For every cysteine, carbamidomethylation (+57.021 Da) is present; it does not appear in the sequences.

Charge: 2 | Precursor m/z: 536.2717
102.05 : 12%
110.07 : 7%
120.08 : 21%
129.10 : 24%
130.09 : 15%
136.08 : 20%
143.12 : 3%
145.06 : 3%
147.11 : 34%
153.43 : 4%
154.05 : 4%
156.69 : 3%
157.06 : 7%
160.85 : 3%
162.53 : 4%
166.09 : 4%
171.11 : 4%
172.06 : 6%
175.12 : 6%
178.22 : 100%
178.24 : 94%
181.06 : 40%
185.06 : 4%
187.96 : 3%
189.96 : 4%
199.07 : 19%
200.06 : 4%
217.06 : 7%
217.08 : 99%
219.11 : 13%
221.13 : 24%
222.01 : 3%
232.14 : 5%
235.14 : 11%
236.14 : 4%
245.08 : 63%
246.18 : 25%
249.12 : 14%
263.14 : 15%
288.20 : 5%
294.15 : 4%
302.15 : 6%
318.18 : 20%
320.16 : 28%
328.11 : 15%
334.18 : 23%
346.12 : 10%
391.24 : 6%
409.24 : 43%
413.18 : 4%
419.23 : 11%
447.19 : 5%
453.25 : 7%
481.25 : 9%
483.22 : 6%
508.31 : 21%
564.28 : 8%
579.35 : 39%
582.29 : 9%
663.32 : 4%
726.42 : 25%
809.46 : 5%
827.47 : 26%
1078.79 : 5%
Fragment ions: 147.11 (y1), 246.18 (y2), 409.24 (y3), 508.31 (y4), 579.35 (y5), 726.42 (y6), 827.47 (y7), 245.08 (b2), 346.12 (b3), 129.10 (y1-H2O), 130.09 (y1-NH3), 391.24 (y3-H2O), 328.11 (b3-H2O), 217.08 (a2), 143.12 (int. AV-CO), 171.11 (int. AV), 219.11 (int. FA), 221.13 (int. TF-CO), 235.14 (int. VY-CO), 249.12 (int. TF), 263.14 (int. VY), 302.15 (int. TFA-H2O), 318.18 (int. FAV), 320.16 (int. TFA), 334.18 (int. AVY), 419.23 (int. TFAV), 481.25 (int. FAVY), 102.05 (imm(E)), 120.08 (imm(F)), 136.08 (imm(Y))
Sequence: DETFAVYVK
Chance of being right: 0.99
PTMs: none
Theoretical neutral mass: 1070.5284 Da
Precursor error: +0.4 ppm
Explained intensity: 63%
Bond coverage: 7 of 8
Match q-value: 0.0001
Observed mass: 1070.529 Da
Order not shown by the fragments: D1-E2

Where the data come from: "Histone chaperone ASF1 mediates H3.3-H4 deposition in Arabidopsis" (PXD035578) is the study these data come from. Biological source: Arabidopsis thaliana. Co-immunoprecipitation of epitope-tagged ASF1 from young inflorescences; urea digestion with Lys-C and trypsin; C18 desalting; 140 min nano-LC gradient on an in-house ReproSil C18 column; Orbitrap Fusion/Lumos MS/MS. The sample: strain: Col-0; method: IP-MS, 140 min gradient, Orbitrap. The proteins underwent trypsin digestion. Peptides were fragmented with HCD.